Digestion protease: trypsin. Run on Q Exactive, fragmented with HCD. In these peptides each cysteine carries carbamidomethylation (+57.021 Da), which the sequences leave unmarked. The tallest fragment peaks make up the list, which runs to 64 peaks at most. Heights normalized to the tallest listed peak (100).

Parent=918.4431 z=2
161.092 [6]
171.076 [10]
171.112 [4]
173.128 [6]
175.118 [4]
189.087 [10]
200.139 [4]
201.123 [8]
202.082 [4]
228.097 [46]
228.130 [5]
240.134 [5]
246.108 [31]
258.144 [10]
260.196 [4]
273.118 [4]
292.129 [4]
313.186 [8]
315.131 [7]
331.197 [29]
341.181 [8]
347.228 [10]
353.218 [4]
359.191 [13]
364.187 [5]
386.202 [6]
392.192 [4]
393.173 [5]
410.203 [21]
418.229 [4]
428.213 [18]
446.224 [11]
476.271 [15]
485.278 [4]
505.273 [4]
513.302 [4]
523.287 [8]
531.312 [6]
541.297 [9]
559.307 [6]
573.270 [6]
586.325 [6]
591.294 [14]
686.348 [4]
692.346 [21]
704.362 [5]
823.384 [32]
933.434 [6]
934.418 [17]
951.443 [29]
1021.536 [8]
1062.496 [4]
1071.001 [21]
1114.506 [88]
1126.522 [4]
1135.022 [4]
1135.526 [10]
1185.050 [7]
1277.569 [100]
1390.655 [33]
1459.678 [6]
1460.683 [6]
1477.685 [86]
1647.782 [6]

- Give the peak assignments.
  [(161.092, "a2"), (171.076, "b2-H2O"), (171.112, "internal GI"), (173.128, "internal IS-CO"), (189.087, "b2"), (201.123, "internal IS"), (228.097, "b3-H2O"), (240.134, "internal GIS-H2O"), (246.108, "b3"), (258.144, "internal GIS"), (260.196, "y2"), (292.129, "internal YQ"), (331.197, "a4"), (341.181, "b4-H2O"), (347.228, "y3"), (359.191, "b4"), (364.187, "internal SLY"), (418.229, "a5"), (428.213, "b5-H2O"), (446.224, "b5"), (476.271, "y4"), (531.312, "a6"), (541.297, "b6-H2O"), (559.307, "b6"), (591.294, "y5"), (692.346, "y6"), (704.362, "b7-H2O"), (823.384, "y7"), (933.434, "y8-H2O"), (934.418, "y8-NH3"), (951.443, "y8"), (1114.506, "y9"), (1126.522, "b10-H2O"), (1277.569, "y10"), (1390.655, "y11"), (1459.678, "y12-H2O"), (1460.683, "y12-H2O isotope"), (1477.685, "y12"), (1647.782, "y14")]

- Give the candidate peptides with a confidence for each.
  STGISLYYQMTDESLK
P(correct): 99%

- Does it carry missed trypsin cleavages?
  No missed sites.

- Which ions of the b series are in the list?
  b2, b3, b4, b5 and b6.

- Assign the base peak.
  The peak at m/z 1277.569 belongs to y10, i.e. the last 10 residues (YYQMTDESLK), charge 1+.

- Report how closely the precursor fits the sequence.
  The calculated m/z comes out at 918.4402, for an error of +3.1 ppm.